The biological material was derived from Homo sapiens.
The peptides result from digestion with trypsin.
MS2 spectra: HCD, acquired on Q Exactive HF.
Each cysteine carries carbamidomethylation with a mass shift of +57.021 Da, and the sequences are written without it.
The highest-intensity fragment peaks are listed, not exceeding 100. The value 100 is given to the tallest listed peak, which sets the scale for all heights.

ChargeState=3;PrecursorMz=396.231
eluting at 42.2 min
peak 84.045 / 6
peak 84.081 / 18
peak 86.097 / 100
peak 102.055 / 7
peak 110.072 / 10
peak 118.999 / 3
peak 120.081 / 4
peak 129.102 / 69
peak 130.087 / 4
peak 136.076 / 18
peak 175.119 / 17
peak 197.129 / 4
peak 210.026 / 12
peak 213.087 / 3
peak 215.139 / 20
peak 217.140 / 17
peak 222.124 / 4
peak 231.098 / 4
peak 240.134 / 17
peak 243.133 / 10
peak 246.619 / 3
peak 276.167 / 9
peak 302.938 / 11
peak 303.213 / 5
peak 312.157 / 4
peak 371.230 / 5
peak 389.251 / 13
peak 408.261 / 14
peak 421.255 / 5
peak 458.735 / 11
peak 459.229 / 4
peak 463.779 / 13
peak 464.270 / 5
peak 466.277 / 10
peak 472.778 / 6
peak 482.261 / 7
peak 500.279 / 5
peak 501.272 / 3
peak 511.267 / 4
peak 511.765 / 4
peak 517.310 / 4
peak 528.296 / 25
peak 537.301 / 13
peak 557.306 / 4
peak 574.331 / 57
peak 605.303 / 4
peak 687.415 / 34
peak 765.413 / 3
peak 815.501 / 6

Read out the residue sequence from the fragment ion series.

For precursor m/z 396.231 and charge 3+: neutral mass 1185.671 Da.

Here is the y series, read from the C-terminus and starting from water plus a proton (19.018):
y1 175.119: +156.101 = R
y2 276.167: +101.048 = T
y3 389.251: +113.084 = L/I
y4 517.310: +128.059 = Q
y5 574.331: +57.021 = G
y6 687.415: +113.084 = L/I
Gap from the last y ion to MH+: 499.26 = a stretch that the mass alone does not identify

The steps fix (499.26 Da)LGQLTR, where a mass stands for residues that they leave open. Any L could be I.

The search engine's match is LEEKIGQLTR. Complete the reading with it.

499.26 Da is LEEK, whose residues add up to 499.264.
Its calculated mass is 1185.672 Da, and the precursor gives 1185.671.

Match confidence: confident, 99%
Interpreted peaks: 84.045 imm. E-H2O | 84.081 imm. K-NH3 | 86.097 imm. L/I | 102.055 imm. E | 175.119 y1+ | 215.139 a2+ | 243.133 b2+ | 276.167 y2+ | 371.230 int EKI | 389.251 y3+ | 408.261 y7++ | 463.779 y8-H2O++ | 464.270 y8-NH3++ | 472.778 y8++ | 482.261 b4-H2O+ | 517.310 y4+ | 528.296 y9-H2O++ | 537.301 y9++ | 557.306 y5-NH3+ | 574.331 y5+ | 687.415 y6+